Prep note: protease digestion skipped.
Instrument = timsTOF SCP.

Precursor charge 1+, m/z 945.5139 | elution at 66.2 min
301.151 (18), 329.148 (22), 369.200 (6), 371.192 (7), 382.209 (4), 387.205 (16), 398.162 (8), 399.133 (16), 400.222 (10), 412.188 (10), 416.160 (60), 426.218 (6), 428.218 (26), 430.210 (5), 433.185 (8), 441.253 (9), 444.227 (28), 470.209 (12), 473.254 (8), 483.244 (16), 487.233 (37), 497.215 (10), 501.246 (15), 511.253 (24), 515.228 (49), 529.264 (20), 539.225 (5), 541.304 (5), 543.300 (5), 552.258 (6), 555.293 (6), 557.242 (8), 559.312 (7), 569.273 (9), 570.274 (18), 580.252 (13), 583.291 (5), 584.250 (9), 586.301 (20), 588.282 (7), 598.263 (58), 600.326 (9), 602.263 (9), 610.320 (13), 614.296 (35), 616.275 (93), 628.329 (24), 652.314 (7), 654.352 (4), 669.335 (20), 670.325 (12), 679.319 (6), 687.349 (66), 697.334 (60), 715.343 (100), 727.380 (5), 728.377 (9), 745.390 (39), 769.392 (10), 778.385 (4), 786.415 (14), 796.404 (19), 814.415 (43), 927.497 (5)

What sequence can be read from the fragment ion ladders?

Given a precursor m/z of 945.5139 and a charge of 1+, the neutral mass equals 944.507 Da.

b-ion ladder, read starting at the N-terminus, from a single proton (1.007):
b? 387.205: +386.198 = residues not identified by this step
b? 444.227: +57.022 = G
b? 501.246: +57.019 = G
b? 616.275: +115.029 = D
b? 715.343: +99.068 = V
b? 814.415: +99.072 = V
What remains between the final b ion and the whole peptide (MH+, less water)? 113.09 = L/I

Together the steps give [gap 386.198]GGDVVL, with each open stretch written as its mass. Leu and Ile weigh the same, so both are written L.

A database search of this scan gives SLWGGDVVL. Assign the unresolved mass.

SLW weighs 386.195, for the gap of 386.198.
The whole peptide comes to 944.497 Da, against 944.507 measured.

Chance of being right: 99%
Fragment ions: 329.15: internal GGDV, 371.19: internal GDVV, 387.21: b3, 416.16: internal WGGD, 426.22: b4-H2O, 444.23: b4, 473.25: a5, 501.25: b5, 541.30: y6-H2O, 559.31: y6, 588.28: a6, 598.26: b6-H2O, 616.28: b6, 687.35: a7, 697.33: b7-H2O, 715.34: b7, 727.38: y7-H2O, 745.39: y7, 786.42: a8, 796.40: b8-H2O, 814.42: b8, 927.50: parent-H2O